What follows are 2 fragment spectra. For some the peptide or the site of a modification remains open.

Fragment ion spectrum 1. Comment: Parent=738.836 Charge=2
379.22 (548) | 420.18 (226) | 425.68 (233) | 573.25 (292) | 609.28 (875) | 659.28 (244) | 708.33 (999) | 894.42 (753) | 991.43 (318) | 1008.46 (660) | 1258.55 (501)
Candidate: AFSYNWVDDFGR, 90%
Order taken from the database: A1-F2, S3-Y4, F10-R12
Ions assigned: {"y3+": 379.22, "y5+": 609.28, "y6+": 708.33, "y7+": 894.42, "y8-NH3+": 991.43, "y8+": 1008.46, "y10+": 1258.55}

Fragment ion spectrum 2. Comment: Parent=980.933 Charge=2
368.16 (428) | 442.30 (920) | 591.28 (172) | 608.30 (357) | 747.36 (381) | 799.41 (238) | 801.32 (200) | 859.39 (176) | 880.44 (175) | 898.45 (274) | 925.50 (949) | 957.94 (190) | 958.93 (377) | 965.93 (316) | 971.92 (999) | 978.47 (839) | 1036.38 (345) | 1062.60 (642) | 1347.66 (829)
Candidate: no reliable match

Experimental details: Runs appear to come from Bacillus subtilis samples labelled with group letters B, C and D, each measured in four sets. Proteolytic enzyme: trypsin.